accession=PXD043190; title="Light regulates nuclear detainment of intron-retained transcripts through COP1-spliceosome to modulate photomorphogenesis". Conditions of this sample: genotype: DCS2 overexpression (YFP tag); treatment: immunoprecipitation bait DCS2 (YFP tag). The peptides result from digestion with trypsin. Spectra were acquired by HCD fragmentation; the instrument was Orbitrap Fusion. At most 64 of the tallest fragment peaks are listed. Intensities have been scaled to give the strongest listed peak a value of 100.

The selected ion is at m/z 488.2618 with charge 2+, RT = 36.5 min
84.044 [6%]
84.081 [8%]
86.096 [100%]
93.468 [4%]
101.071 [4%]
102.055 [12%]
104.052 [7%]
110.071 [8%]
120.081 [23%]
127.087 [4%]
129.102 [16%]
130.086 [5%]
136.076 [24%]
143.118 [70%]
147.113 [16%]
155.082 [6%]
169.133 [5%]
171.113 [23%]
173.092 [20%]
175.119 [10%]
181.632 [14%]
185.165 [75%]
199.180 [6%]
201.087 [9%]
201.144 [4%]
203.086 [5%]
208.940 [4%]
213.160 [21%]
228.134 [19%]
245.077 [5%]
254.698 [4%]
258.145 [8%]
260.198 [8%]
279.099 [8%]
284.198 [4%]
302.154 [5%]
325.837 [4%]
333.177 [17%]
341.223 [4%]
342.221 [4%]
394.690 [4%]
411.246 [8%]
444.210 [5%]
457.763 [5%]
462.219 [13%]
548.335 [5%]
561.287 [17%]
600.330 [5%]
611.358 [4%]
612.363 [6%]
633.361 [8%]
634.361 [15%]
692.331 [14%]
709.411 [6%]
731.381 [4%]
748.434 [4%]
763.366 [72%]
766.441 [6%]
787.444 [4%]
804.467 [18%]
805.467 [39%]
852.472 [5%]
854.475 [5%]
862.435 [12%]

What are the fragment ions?
m/z 147.113: y1
m/z 333.177: y3
m/z 462.219: y4
m/z 561.287: y5
m/z 692.331: y6
m/z 763.366: y7
m/z 862.435: y8
m/z 213.160: b2
m/z 284.198: b3
m/z 129.102: y1-H2O
m/z 130.086: y1-NH3
m/z 258.145: y2-H2O
m/z 444.210: y4-H2O
m/z 185.165: a2
m/z 143.118: int(VA-CO)
m/z 171.113: int(VA)
m/z 203.086: int(AM)
m/z 302.154: int(VAM)
m/z 84.044: imm E-H2O
m/z 84.081: imm K-NH3
m/z 86.096: imm L/I
m/z 102.055: imm E
m/z 104.052: imm M

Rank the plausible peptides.
* LVAMVEGEK 99%

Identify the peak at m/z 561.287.
m/z 561.287 is labelled y5, which refers to the last 5 residues (VEGEK), charge 1+.